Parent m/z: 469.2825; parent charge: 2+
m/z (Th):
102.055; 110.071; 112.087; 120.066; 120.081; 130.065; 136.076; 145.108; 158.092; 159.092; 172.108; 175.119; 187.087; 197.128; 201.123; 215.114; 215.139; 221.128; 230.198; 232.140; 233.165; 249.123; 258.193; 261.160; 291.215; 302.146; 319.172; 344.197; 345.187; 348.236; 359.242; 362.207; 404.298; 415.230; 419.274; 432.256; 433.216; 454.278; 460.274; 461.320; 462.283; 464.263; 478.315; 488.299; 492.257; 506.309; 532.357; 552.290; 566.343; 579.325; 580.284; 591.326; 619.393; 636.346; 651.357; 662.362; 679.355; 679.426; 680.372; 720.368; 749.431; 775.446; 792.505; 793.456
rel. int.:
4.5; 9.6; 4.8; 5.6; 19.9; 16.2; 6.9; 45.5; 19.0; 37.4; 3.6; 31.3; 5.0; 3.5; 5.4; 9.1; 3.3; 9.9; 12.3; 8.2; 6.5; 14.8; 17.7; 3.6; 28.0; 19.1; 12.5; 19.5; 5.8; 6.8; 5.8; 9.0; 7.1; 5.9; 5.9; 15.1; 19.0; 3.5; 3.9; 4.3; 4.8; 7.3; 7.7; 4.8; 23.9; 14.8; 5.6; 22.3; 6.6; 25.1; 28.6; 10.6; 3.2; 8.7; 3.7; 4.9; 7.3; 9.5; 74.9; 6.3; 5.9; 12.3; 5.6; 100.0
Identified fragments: y6 (680.372) | tag ion (145.108) | y1 (175.119) | y5 (579.325) | Imm-F (120.081) | TFI-H2O internal (344.197) | y3-NH3 (302.146) | y1-NH3 (158.092) | b1 (258.193) | y4 (432.256) | b3 (506.309) | y3 (319.172) | a1 (230.198) | y2-NH3 (215.114) | TFI internal (362.207) | y2 (232.140) | a3 (478.315) | y4-NH3 (415.230) | b2 (359.242) | y6-H2O (662.362) | Imm-R-NH3 (112.087) | b3-H2O (488.299) | precursor-H2O++ (460.274) | b4 (619.393)
ID: (+144.10)-LTFISGR (confidence 99%)
Mass error: -1.1 ppm; Share of listed intensity explained: 45%; Species: Mus musculus; Precursor neutral mass: 936.550 Da

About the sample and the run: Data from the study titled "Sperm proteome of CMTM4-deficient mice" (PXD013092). This one is from Mus musculus. Recorded for this sample: material: sperm; itraq mix: Cmtm4 knockout and wild type. Protease used: trypsin. Instrument = Q Exactive.